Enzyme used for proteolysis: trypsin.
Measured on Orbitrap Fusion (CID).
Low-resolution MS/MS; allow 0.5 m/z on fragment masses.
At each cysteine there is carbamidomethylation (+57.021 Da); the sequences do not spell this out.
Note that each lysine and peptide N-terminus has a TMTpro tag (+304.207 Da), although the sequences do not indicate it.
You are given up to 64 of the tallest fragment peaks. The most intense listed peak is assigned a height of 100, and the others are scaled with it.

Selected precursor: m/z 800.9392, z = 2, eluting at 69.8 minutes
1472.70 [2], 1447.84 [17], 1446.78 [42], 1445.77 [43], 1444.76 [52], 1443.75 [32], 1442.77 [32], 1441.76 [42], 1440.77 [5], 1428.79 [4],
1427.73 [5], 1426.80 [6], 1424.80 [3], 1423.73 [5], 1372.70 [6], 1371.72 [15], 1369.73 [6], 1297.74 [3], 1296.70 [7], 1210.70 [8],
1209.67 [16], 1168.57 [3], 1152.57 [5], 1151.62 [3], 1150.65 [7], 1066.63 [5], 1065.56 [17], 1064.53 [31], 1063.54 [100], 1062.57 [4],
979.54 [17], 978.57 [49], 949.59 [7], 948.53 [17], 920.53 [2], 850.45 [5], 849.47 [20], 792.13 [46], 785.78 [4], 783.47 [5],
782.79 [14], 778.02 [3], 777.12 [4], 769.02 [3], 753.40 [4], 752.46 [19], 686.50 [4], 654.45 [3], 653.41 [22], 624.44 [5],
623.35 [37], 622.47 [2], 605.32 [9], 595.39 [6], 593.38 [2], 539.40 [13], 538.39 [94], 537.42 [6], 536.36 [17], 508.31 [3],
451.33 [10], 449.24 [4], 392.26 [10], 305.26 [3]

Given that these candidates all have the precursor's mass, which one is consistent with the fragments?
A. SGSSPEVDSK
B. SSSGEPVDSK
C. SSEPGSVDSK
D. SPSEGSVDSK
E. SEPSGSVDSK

The answer is A, SGSSPEVDSK. Matched b and y ions stand at 17 for A, 13 for B, 12 for C, 12 for D and 12 for E.

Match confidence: 99%
Assigned peaks: y1 451.33, y2 538.39, y3 653.41, y4 752.46, y6 978.57, y7 1065.56, y8 1152.57, y9 1209.67, b1 392.26, b2 449.24, b3 536.36, b4 623.35, b6 849.47, b7 948.53, b8 1063.54, b9 1150.65, b4-18 605.32, a3 508.31, a4 595.39, a7 920.53, p-18^2+ 792.13, b3 isotope 537.42, y2 isotope 539.40, b4 isotope 624.44, y3 isotope 654.45, y4 isotope 753.40, b6 isotope 850.45, b7 isotope 949.59, y6 isotope 979.54, b8 isotope 1064.53, y7 isotope 1066.63, b9 isotope 1151.62, y9 isotope 1210.70